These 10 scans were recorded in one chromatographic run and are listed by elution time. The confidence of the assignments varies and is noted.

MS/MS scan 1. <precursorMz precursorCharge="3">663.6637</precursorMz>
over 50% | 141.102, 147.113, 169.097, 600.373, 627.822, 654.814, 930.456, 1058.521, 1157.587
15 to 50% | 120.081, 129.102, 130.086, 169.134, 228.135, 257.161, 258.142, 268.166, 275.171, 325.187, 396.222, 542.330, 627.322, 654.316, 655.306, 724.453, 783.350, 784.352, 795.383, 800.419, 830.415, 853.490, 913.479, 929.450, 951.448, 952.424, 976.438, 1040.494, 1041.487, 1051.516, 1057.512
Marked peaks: 147.113 -> y1 | 913.479 -> y8 | 976.438 -> b9 | 129.102 -> y1-18 | 130.086 -> y1-17 | 120.081 -> F immonium
Leading candidate: GNSAHQYAFVNGRPVQDK with an M+1 precursor [45%]; or GNSAHQYAFVNGRPVDQK with an M+1 precursor [10%]; or anything else [45%]
Precursor neutral mass: 1987.969 Da (M+1 peak)

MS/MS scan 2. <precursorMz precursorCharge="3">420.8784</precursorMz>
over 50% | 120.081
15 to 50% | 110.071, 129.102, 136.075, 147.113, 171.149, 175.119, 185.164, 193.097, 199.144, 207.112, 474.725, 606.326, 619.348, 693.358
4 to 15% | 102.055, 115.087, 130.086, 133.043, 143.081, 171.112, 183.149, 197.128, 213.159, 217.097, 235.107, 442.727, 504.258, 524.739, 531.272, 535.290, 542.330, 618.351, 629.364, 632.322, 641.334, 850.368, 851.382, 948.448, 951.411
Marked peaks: 175.119 -> y1 | 850.368 -> y7 | 951.411 -> y8 | 524.739 -> y9^2 | 213.159 -> b2 | 185.164 -> a2 | 102.055 -> E immonium
Leading candidate: VIPTGN[+0.9840]DKEMR [55%]; or anything else [45%]
Precursor neutral mass: 1259.613 Da

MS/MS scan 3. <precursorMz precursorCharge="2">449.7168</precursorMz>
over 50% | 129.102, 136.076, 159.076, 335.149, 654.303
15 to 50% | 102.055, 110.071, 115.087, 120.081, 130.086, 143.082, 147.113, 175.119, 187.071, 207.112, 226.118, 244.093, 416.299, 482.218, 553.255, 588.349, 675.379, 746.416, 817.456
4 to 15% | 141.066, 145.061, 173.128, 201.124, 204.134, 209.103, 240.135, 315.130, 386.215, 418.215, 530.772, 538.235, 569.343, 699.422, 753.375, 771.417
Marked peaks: 175.119 -> y1 | 335.149 -> y2 | 482.218 -> y3 | 553.255 -> y4 | 654.303 -> y5 | 753.375 -> y6 | 145.061 -> b2 | 226.118 -> b3-18 | 120.081 -> F immonium
Leading candidate: GSVTAFC[+57.0215]R with an M+1 precursor [99%]
Precursor neutral mass: 897.419 Da (M+1 peak)

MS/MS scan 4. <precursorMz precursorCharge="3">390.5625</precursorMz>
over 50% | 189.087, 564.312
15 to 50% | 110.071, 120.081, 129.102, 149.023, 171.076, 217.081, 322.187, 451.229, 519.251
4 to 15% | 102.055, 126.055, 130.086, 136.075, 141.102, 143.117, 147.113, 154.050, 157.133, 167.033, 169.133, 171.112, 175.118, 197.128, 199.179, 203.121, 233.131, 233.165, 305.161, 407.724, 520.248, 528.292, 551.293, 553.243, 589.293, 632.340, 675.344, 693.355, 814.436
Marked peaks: 175.118 -> y1 | 589.293 -> y5 | 814.436 -> y7 | 407.724 -> y7^2 | 528.292 -> y10^2 | 171.112 -> b2 | 143.117 -> a2 | 102.055 -> E immonium
Leading candidate: LGLAPKDEGLR with an M+1 precursor [80%]; or anything else [20%]
Precursor neutral mass: 1168.666 Da (M+1 peak)

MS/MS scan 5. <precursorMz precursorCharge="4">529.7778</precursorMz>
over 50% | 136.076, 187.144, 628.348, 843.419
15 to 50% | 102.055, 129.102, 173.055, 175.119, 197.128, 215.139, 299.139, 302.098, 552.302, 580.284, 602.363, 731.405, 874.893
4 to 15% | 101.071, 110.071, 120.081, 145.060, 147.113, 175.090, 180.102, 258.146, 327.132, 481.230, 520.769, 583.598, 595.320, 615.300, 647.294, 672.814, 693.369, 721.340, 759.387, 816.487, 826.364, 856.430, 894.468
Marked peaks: 147.113 -> y1 | 552.302 -> y11^2 | 129.102 -> y1-18 | 101.071 -> a1 | 102.055 -> E immonium | 110.071 -> H immonium
Leading candidate: QEPADGTVTLPAATAHHLSAK with an M+1 precursor [45%]; or anything else [55%]
Precursor neutral mass: 2115.082 Da (M+1 peak)

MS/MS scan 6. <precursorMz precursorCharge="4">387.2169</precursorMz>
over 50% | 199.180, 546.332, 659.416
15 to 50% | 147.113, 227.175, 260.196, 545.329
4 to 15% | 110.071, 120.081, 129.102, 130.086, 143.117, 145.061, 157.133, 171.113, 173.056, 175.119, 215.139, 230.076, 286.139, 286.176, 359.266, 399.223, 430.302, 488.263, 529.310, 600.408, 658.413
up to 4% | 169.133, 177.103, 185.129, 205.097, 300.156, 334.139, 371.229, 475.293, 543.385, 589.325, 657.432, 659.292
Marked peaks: 147.113 -> y1 | 260.196 -> y2 | 359.266 -> y3 | 215.139 -> y5^3 | 129.102 -> y1-18 | 130.086 -> y1-17 | 171.113 -> a2 | 110.071 -> H immonium | 120.081 -> F immonium
Leading candidate: TPVK[+57.0215]TDFGFHVIK [20%]; or TPVKTDFGFH[+57.0215]VIK [15%]; or anything else [65%]
Precursor neutral mass: 1544.838 Da

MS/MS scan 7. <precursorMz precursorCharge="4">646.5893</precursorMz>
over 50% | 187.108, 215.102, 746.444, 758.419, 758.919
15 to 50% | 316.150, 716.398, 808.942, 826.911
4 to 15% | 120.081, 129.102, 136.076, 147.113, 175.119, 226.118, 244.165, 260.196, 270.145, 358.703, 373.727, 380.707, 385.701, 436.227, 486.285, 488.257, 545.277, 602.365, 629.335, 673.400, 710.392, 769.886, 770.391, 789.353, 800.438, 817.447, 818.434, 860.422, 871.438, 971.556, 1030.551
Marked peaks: 147.113 -> y1 | 244.165 -> y2 | 716.398 -> y6 | 358.703 -> y6^2 | 817.447 -> y7 | 769.886 -> b16^2 | 826.911 -> b17^2 | 129.102 -> y1-18 | 120.081 -> F immonium | 136.076 -> Y immonium | 770.391 -> b16^2 M+1
Leading candidate: SGAYGGKPVQAHTGVQNLTPDLFPK with an M+1 precursor [90%]
Precursor neutral mass: 2582.328 Da (M+1 peak)

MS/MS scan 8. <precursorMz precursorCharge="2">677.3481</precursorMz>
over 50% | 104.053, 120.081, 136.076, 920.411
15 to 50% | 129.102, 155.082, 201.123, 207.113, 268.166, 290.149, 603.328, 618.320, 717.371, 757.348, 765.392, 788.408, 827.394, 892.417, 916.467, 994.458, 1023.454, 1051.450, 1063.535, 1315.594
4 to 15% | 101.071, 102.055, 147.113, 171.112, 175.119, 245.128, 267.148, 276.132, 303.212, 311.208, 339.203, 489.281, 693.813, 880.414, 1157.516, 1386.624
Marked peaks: 175.119 -> y1 | 603.328 -> y5 | 717.371 -> y6 | 788.408 -> y7 | 916.467 -> y8 | 1063.535 -> y9 | 290.149 -> b3 | 101.071 -> Q immonium | 104.053 -> M immonium | 120.081 -> F immonium
Leading candidate: AAFFQANPSLMR with an M+1 precursor [99%]
Precursor neutral mass: 1352.682 Da (M+1 peak)

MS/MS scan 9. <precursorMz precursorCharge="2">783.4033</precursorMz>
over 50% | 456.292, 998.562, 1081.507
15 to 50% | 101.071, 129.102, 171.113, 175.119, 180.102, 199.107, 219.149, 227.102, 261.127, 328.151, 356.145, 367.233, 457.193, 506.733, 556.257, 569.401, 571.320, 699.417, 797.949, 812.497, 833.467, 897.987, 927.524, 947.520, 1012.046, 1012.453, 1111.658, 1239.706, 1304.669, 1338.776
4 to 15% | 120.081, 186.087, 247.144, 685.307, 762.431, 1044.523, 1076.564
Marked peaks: 1044.523 -> y9 | 261.127 -> b2 | 1304.669 -> b11 | 129.102 -> y1-18 | 120.081 -> F immonium
Leading candidate: LM[+15.9949]FIEEPVLSENK with an M+1 precursor [45%]; or anything else [55%]
Precursor neutral mass: 1564.792 Da (M+1 peak)

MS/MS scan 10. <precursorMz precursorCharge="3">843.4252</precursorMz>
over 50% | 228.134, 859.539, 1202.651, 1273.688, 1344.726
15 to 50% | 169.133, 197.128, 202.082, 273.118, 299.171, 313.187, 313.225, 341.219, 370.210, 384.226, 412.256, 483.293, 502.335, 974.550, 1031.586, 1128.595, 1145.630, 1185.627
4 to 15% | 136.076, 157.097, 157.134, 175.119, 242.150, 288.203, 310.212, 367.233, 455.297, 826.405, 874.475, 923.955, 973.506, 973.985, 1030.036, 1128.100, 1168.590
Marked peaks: nothing assigned
Leading candidate: no confident match
Precursor neutral mass: 2527.254 Da

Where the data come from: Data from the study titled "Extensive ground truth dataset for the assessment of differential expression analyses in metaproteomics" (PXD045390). enzyme=trypsin. Fragmentation by HCD; spectra measured on Orbitrap Exploris 480.